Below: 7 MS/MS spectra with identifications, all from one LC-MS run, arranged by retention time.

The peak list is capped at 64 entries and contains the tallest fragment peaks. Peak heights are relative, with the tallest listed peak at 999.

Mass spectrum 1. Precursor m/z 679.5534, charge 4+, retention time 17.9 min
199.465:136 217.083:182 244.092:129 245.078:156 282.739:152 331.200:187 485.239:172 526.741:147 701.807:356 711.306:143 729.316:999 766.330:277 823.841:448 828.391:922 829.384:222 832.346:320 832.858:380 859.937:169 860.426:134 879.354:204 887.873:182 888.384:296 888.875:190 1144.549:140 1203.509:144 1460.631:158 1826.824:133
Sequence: DEAKDEAKEEQEEDQLVDENSHK
Confidence: 90%
Share of listed intensity explained: 56%; Neutral mass: 2714.184 Da
Ions assigned: 729.316 -> y6; 828.391 -> y7; 245.078 -> b2; 701.807 -> b12^2; 766.330 -> b13^2; 823.841 -> b14^2; 887.873 -> b15^2; 711.306 -> y6-H2O; 879.354 -> b15-NH3^2; 217.083 -> a2; 244.092 -> DQ internal

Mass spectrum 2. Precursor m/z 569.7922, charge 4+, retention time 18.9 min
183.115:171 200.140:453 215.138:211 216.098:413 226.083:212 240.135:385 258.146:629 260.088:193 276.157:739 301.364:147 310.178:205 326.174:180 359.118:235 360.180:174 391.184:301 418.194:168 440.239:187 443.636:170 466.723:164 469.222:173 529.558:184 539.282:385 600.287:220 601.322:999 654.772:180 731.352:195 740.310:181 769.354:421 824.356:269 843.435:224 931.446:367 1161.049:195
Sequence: NEDKIDKNEIGYQKPLDEK
Confidence: 90%
Share of listed intensity explained: 49%; Neutral mass: 2275.140 Da
Ions assigned: 276.157 -> y2; 391.184 -> y3; 601.322 -> y5; 539.282 -> y9^2; 359.118 -> b3; 600.287 -> b5; 843.435 -> b7; 258.146 -> y2-H2O; 226.083 -> b2-H2O; 216.098 -> a2; 326.174 -> PLD internal

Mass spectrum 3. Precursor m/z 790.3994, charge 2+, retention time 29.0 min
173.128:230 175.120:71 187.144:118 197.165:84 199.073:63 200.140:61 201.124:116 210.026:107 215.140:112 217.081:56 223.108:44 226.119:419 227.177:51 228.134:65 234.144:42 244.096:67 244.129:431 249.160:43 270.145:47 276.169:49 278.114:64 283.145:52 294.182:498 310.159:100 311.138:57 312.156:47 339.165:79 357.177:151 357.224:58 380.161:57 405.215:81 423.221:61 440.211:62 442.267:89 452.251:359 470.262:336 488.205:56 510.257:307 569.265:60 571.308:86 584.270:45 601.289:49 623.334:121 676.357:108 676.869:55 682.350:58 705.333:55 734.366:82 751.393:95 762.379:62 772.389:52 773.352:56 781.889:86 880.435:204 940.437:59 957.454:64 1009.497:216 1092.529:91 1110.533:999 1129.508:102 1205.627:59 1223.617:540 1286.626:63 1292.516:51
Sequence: [+42.0106]-ADKLTEEQISEFK
Confidence: 99%
Share of listed intensity explained: 72%; Neutral mass: 1578.784 Da
Ions assigned: 294.182 -> y2; 423.221 -> y3; 510.257 -> y4; 623.334 -> y5; 751.393 -> y6; 880.435 -> y7; 1009.497 -> y8; 1110.533 -> y9; 1223.617 -> y10; 676.357 -> y11^2; 357.177 -> b3; 470.262 -> b4; 571.308 -> b5; 957.454 -> b8; 1286.626 -> b11; 276.169 -> y2-H2O; 405.215 -> y3-H2O; 734.366 -> y6-NH3; 1092.529 -> y9-H2O; 339.165 -> b3-H2O; 452.251 -> b4-H2O; 682.350 -> b6-H2O; 940.437 -> b8-NH3; 442.267 -> a4; 781.889 -> parent-NH3^2; 173.128 -> IS-CO internal; 187.144 -> LT-CO internal; 199.073 -> SE-H2O internal; 201.124 -> IS internal; 215.140 -> LT internal; 217.081 -> SE internal; 244.129 -> DK internal

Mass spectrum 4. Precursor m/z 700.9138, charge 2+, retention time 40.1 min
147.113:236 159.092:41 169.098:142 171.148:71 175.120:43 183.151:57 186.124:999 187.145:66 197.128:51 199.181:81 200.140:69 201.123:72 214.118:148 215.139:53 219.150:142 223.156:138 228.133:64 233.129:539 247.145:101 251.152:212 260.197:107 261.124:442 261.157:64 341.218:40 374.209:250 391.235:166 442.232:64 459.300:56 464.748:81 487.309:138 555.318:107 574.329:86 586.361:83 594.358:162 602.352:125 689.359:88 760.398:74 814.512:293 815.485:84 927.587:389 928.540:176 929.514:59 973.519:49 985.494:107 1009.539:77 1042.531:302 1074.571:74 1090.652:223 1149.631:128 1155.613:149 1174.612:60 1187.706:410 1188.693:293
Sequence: NVPYLLVDNIIK
Confidence: 99%
Share of listed intensity explained: 42%; Neutral mass: 1399.813 Da
Ions assigned: 147.113 -> y1; 260.197 -> y2; 602.352 -> y5; 814.512 -> y7; 927.587 -> y8; 1090.652 -> y9; 1187.706 -> y10; 594.358 -> y10^2; 214.118 -> b2; 186.124 -> a2; 341.218 -> NII internal; 374.209 -> PYL internal; 442.232 -> LVDN internal; 586.361 -> PYLLV internal

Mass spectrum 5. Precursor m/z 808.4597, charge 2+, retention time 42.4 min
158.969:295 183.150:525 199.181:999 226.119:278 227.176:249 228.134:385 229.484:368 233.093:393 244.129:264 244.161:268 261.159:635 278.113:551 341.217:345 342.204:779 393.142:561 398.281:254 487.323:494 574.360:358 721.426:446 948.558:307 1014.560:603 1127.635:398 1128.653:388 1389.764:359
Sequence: LLDFLENGNINLLK
Confidence: 90%
Share of listed intensity explained: 40%; Neutral mass: 1614.905 Da
Ions assigned: 487.323 -> y4; 1014.560 -> y9; 1127.635 -> y10; 1389.764 -> y12; 227.176 -> b2; 342.204 -> b3; 199.181 -> a2; 341.217 -> INL internal
Probably co-isolated: YNDFQNIFSLINK (2+), giving 261.159 -> y2; 278.113 -> b2; 393.142 -> b3; 574.360 -> y5; 721.426 -> y6; 948.558 -> y8

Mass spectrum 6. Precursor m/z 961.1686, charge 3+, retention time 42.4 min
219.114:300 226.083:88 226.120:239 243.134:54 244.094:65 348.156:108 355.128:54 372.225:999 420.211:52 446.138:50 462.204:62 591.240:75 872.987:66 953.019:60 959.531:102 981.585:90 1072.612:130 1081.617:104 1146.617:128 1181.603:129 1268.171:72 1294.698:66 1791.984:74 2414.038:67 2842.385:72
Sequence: FAENEESNALNIHNLILNNLFVPQK
Confidence: 90%
Share of listed intensity explained: 69%; Neutral mass: 2880.484 Da
Ions assigned: 372.225 -> y3; 959.531 -> y8; 1072.612 -> y9; 1081.617 -> y19^2; 219.114 -> b2; 348.156 -> b3; 462.204 -> b4; 591.240 -> b5; 226.083 -> EN-H2O internal; 226.120 -> PQ internal; 244.094 -> EN internal

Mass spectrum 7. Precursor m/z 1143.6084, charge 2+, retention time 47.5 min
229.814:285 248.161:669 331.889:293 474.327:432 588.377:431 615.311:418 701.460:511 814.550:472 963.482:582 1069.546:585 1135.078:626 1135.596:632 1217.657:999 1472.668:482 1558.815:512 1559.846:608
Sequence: KVEEELNNIC[+57.0215]QDILNLLTK
Confidence: 90%
Share of listed intensity explained: 74%; Neutral mass: 2285.202 Da
Ions assigned: 248.161 -> y2; 474.327 -> y4; 588.377 -> y5; 701.460 -> y6; 814.550 -> y7; 1217.657 -> y10; 1558.815 -> y13; 1069.546 -> b9; 1472.668 -> b12; 963.482 -> b16^2; 1135.078 -> parent-NH3^2

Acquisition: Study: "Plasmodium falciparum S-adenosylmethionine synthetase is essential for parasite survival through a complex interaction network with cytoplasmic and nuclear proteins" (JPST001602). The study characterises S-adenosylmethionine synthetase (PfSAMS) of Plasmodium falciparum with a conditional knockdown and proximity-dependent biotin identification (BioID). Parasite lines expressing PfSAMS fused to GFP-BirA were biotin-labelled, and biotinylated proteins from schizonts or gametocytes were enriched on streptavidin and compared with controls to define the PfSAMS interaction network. Experimental condition: organism: Plasmodium falciparum; strain: NF54; extract: streptavidin pull-down of biotinylated proteins; method: nanoLC-MS/MS Orbitrap Exploris 480 DDA positive mode. The protein sample was treated with trypsin for digestion. These are HCD spectra.